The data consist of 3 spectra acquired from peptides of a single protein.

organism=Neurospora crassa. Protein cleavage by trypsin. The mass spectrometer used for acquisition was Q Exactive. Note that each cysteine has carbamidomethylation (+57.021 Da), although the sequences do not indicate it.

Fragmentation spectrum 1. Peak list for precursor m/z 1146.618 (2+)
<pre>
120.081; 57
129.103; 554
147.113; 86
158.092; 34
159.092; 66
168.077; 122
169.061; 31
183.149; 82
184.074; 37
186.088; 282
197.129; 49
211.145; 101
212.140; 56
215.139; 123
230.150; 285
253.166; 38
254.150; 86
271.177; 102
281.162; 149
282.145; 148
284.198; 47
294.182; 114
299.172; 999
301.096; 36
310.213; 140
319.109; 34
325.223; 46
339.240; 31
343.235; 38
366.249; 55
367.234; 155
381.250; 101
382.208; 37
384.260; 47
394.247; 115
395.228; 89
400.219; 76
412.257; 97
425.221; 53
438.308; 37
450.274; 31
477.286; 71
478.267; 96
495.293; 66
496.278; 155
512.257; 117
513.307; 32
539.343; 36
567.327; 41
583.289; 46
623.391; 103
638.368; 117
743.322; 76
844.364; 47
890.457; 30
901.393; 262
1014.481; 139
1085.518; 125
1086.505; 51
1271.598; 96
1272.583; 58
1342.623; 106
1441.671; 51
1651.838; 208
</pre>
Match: QGIITKPIVAWAIGTCASMFK
Confidence: confident, 99%
Fragment matches:
<pre>
120.081; 57 (immonium F)
129.103; 554 (y1-H2O+)
147.113; 86 (y1+)
158.092; 34 (a2+)
159.092; 66 (immonium W)
168.077; 122 (b2-H2O+)
169.061; 31 (b2-NH3+)
183.149; 82 (internal-PI-CO)
184.074; 37 (unassigned)
186.088; 282 (b2+)
197.129; 49 (internal-IT-H2O)
211.145; 101 (internal-PI)
212.140; 56 (internal-TK-H2O)
215.139; 123 (internal-IT)
230.150; 285 (internal-TK)
253.166; 38 (unassigned)
254.150; 86 (unassigned)
271.177; 102 (a3+)
281.162; 149 (b3-H2O+)
282.145; 148 (b3-NH3+)
284.198; 47 (internal-GII)
294.182; 114 (y2+)
299.172; 999 (b3+)
301.096; 36 (internal-GTC-H2O)
310.213; 140 (internal-PIV)
319.109; 34 (internal-GTC)
325.223; 46 (internal-ITK-H2O)
339.240; 31 (internal-KPI)
343.235; 38 (internal-ITK)
366.249; 55 (unassigned)
367.234; 155 (unassigned)
381.250; 101 (internal-PIVA)
382.208; 37 (unassigned)
384.260; 47 (a4+)
394.247; 115 (b4-H2O+)
395.228; 89 (b4-NH3+)
400.219; 76 (unassigned)
412.257; 97 (b4+)
425.221; 53 (y3+)
438.308; 37 (internal-KPIV)
450.274; 31 (unassigned)
477.286; 71 (unassigned)
478.267; 96 (unassigned)
495.293; 66 (b5-H2O+)
496.278; 155 (b5-NH3+)
512.257; 117 (y4+)
513.307; 32 (b5+)
539.343; 36 (unassigned)
567.327; 41 (internal-PIVAW)
583.289; 46 (y5+)
623.391; 103 (b6-H2O+)
638.368; 117 (internal-PIVAWA)
743.322; 76 (y6+)
844.364; 47 (y7+)
890.457; 30 (y16++)
901.393; 262 (y8+)
1014.481; 139 (y9+)
1085.518; 125 (y10+)
1086.505; 51 (unassigned)
1271.598; 96 (y11+)
1272.583; 58 (unassigned)
1342.623; 106 (y12+)
1441.671; 51 (unassigned)
1651.838; 208 (y15+)
</pre>

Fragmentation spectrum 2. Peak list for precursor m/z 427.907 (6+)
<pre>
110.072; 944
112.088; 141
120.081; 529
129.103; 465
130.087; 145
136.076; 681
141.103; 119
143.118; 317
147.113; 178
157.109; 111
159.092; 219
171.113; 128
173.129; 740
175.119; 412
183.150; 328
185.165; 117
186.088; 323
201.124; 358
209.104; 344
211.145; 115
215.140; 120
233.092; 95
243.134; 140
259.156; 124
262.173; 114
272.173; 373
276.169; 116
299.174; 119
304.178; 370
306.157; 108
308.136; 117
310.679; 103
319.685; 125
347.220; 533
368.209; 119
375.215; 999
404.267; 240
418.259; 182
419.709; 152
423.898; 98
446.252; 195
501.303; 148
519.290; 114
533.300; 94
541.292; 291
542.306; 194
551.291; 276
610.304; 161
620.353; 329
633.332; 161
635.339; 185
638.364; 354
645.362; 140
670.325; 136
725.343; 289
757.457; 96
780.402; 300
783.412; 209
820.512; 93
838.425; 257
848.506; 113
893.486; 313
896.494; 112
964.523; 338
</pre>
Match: RFAAPSRPLSPLPAHALFNDKTR
Confidence: confident, 99%
Fragment matches:
<pre>
110.072; 944 (immonium H)
112.088; 141 (immonium R-NH3)
120.081; 529 (immonium F)
129.103; 465 (unassigned)
130.087; 145 (unassigned)
136.076; 681 (unassigned)
141.103; 119 (unassigned)
143.118; 317 (unassigned)
147.113; 178 (unassigned)
157.109; 111 (y1-H2O+)
159.092; 219 (unassigned)
171.113; 128 (unassigned)
173.129; 740 (internal-LS-CO)
175.119; 412 (y1+)
183.150; 328 (internal-PL-CO)
185.165; 117 (unassigned)
186.088; 323 (unassigned)
201.124; 358 (internal-LS)
209.104; 344 (internal-AH)
211.145; 115 (internal-PL)
215.140; 120 (unassigned)
233.092; 95 (unassigned)
243.134; 140 (unassigned)
259.156; 124 (unassigned)
262.173; 114 (unassigned)
272.173; 373 (unassigned)
276.169; 116 (y2+)
299.174; 119 (unassigned)
304.178; 370 (b2+)
306.157; 108 (internal-PAH)
308.136; 117 (unassigned)
310.679; 103 (unassigned)
319.685; 125 (unassigned)
347.220; 533 (a3+)
368.209; 119 (unassigned)
375.215; 999 (b3+)
404.267; 240 (y3+)
418.259; 182 (a4+)
419.709; 152 (unassigned)
423.898; 98 (y11+++)
446.252; 195 (b4+)
501.303; 148 (unassigned)
519.290; 114 (y4+)
533.300; 94 (b10-H2O++)
541.292; 291 (unassigned)
542.306; 194 (b10++)
551.291; 276 (y9++)
610.304; 161 (unassigned)
620.353; 329 (unassigned)
633.332; 161 (y5+)
635.339; 185 (y11++)
638.364; 354 (b12-H2O++)
645.362; 140 (unassigned)
670.325; 136 (unassigned)
725.343; 289 (unassigned)
757.457; 96 (unassigned)
780.402; 300 (y6+)
783.412; 209 (unassigned)
820.512; 93 (unassigned)
838.425; 257 (unassigned)
848.506; 113 (unassigned)
893.486; 313 (y7+)
896.494; 112 (unassigned)
964.523; 338 (y8+)
</pre>

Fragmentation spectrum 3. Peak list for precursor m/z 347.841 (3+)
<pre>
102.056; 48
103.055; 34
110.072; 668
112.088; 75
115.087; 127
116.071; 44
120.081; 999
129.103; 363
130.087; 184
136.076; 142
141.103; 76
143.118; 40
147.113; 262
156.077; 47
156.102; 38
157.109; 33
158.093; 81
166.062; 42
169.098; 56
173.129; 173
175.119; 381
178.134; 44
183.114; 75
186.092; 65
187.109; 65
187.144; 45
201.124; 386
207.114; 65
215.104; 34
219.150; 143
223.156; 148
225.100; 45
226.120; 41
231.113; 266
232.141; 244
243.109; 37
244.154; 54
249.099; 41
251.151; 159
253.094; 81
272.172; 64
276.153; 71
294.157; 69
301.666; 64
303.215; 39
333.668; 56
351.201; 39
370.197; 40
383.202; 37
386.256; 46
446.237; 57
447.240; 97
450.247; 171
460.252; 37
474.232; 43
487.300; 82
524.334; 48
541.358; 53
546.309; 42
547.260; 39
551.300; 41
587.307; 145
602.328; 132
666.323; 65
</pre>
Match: EFVDTM[+15.9949]RK
Confidence: confident, 99%
Fragment matches:
<pre>
102.056; 48 (a1+)
103.055; 34 (unassigned)
110.072; 668 (unassigned)
112.088; 75 (immonium R-NH3)
115.087; 127 (unassigned)
116.071; 44 (unassigned)
120.081; 999 (immonium F)
129.103; 363 (y1-H2O+)
130.087; 184 (y1-NH3+)
136.076; 142 (unassigned)
141.103; 76 (unassigned)
143.118; 40 (unassigned)
147.113; 262 (y1+)
156.077; 47 (unassigned)
156.102; 38 (unassigned)
157.109; 33 (unassigned)
158.093; 81 (unassigned)
166.062; 42 (unassigned)
169.098; 56 (unassigned)
173.129; 173 (unassigned)
175.119; 381 (unassigned)
178.134; 44 (unassigned)
183.114; 75 (unassigned)
186.092; 65 (unassigned)
187.109; 65 (unassigned)
187.144; 45 (unassigned)
201.124; 386 (unassigned)
207.114; 65 (unassigned)
215.104; 34 (unassigned)
219.150; 143 (unassigned)
223.156; 148 (unassigned)
225.100; 45 (unassigned)
226.120; 41 (unassigned)
231.113; 266 (unassigned)
232.141; 244 (unassigned)
243.109; 37 (unassigned)
244.154; 54 (y4-CH4SO++)
249.099; 41 (unassigned)
251.151; 159 (unassigned)
253.094; 81 (unassigned)
272.172; 64 (unassigned)
276.153; 71 (y4++)
294.157; 69 (unassigned)
301.666; 64 (y5-CH4SO++)
303.215; 39 (y2+)
333.668; 56 (y5++)
351.201; 39 (y6-CH4SO++)
370.197; 40 (unassigned)
383.202; 37 (y6++)
386.256; 46 (unassigned)
446.237; 57 (unassigned)
447.240; 97 (unassigned)
450.247; 171 (y3+)
460.252; 37 (unassigned)
474.232; 43 (unassigned)
487.300; 82 (y4-CH4SO+)
524.334; 48 (unassigned)
541.358; 53 (unassigned)
546.309; 42 (unassigned)
547.260; 39 (unassigned)
551.300; 41 (y4+)
587.307; 145 (unassigned)
602.328; 132 (y5-CH4SO+)
666.323; 65 (y5+)
</pre>

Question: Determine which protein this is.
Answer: Probable ATP-citrate synthase subunit 1 (B14D6.310, Q8X097).

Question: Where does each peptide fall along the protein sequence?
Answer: RFAAPSRPLSPLPAHALFNDKTR (32-54), QGIITKPIVAWAIGTCASMFK (289-309), EFVDTMRK (514-521).

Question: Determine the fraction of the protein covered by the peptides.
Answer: 52 of 670 residues; coverage 8%.